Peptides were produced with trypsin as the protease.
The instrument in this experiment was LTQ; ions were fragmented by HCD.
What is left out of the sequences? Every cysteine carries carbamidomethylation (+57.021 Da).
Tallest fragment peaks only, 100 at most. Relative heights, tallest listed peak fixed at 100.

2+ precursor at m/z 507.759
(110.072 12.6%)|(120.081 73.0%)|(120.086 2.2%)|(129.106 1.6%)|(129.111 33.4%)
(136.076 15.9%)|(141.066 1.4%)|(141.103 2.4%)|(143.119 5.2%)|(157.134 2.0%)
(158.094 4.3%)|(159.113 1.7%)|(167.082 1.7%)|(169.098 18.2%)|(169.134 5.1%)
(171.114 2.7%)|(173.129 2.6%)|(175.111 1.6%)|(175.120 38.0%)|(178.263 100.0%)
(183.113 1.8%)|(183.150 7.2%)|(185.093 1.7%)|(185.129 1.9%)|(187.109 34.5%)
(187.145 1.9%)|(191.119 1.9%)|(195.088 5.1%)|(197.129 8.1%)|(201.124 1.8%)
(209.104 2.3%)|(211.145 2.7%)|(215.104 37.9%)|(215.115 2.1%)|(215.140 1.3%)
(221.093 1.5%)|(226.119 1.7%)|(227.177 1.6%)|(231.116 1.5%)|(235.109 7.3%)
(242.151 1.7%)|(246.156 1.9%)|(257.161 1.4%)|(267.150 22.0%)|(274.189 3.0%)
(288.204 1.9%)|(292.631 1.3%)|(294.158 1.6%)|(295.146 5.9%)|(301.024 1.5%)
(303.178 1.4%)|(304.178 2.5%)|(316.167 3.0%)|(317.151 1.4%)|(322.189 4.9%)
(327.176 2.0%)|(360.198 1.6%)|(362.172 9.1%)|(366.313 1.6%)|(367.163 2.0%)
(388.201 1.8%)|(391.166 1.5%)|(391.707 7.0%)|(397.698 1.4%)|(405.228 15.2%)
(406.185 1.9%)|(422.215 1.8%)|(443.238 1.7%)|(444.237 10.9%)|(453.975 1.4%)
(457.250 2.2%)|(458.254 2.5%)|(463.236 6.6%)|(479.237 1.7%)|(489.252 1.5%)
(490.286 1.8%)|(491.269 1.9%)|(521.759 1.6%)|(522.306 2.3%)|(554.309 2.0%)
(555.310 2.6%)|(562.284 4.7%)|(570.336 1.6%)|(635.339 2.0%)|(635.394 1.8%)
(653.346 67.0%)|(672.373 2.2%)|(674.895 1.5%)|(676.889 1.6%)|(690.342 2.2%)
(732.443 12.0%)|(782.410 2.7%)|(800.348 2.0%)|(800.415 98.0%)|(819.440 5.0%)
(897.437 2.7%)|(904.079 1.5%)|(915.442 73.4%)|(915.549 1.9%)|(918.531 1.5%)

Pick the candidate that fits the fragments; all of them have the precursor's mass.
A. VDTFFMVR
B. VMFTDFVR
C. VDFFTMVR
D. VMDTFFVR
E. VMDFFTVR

The answer is VDFFTMVR, option C. Count of matched b and y ions: 6 for A, 5 for B, 9 for C, 4 for D and 5 for E.

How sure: confident
Marked peaks: y1 = 175.120, y2 = 274.189, y3 = 405.228, y5 = 653.346, y5^2+ = 327.176, y6 = 800.415, y7 = 915.442, b2 = 215.104, b3 = 362.172, y1-17 = 158.094, y2-17 = 257.161, y3-17 = 388.201, y4-17 = 489.252, y5-18 = 635.339, y6-18 = 782.410, y6-18^2+ = 391.707, y7-18 = 897.437, a2 = 187.109, int(MV) = 231.116, int(FF-28) = 267.150, int(FF) = 295.146, int(FTMV) = 479.237, F immonium = 120.081